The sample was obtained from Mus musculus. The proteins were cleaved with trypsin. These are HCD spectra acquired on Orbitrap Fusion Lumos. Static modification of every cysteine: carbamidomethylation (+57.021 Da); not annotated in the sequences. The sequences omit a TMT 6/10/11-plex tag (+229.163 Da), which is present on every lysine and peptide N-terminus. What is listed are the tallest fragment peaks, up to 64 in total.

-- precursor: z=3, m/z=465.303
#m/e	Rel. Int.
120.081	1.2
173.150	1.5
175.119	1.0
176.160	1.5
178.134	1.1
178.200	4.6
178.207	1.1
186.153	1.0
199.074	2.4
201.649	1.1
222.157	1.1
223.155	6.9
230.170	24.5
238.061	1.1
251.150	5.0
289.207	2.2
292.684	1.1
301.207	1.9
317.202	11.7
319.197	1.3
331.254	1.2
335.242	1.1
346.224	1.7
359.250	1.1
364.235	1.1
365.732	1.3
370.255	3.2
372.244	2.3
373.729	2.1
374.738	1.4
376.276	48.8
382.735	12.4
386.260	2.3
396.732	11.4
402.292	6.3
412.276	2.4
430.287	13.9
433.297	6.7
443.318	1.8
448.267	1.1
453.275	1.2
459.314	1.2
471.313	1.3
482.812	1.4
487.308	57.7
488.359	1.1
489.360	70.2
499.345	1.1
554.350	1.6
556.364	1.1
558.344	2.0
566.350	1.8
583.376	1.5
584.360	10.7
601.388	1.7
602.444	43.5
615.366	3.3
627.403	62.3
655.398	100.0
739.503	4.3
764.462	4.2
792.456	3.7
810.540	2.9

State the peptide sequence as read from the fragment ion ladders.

Precursor neutral mass is 1392.887 Da (m/z 465.303, charge state 3+).

In the y series, reading runs from the C-terminus and begins at water plus a proton (19.018):
y1 376.276: +357.258 = K(+229.16)
y2 489.360: +113.084 = L/I
y3 602.444: +113.084 = L/I
y4 739.503: +137.059 = H
y5 810.540: +71.037 = A
The last y ion falls 583.35 short of MH+, which corresponds to an unread stretch

Here is the b series, read from the N-terminus and starting from a proton (1.007):
b1 317.202: +316.195 = S with the terminal +229.16
b2 430.287: +113.085 = L/I
b3 487.308: +57.021 = G
b4 584.360: +97.052 = P
b5 655.398: +71.038 = A
b6 792.456: +137.058 = H
Remaining mass between the last b ion and MH+ - H2O: 583.43 = an unread stretch

The peptide assignment is SIGPAHLIK, for which the calculated mass is 1392.886 Da. Note that the steps do not separate L from I.

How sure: 0.99
Annotation: 223.155 is internal HL-CO, 230.170 is tag ion, 251.150 is internal HL, 289.207 is a1, 317.202 is b1, 359.250 is y1-NH3, 364.235 is internal HLI, 370.255 is y4^2, 376.276 is y1, 396.732 is b6^2, 402.292 is a2, 412.276 is b2-H2O, 430.287 is b2, 453.275 is b7^2, 459.314 is a3, 482.812 is y7^2, 487.308 is b3, 489.360 is y2, 556.364 is a4, 566.350 is b4-H2O, 584.360 is b4, 602.444 is y3, 627.403 is a5, 655.398 is b5, 739.503 is y4, 764.462 is a6, 792.456 is b6, 810.540 is y5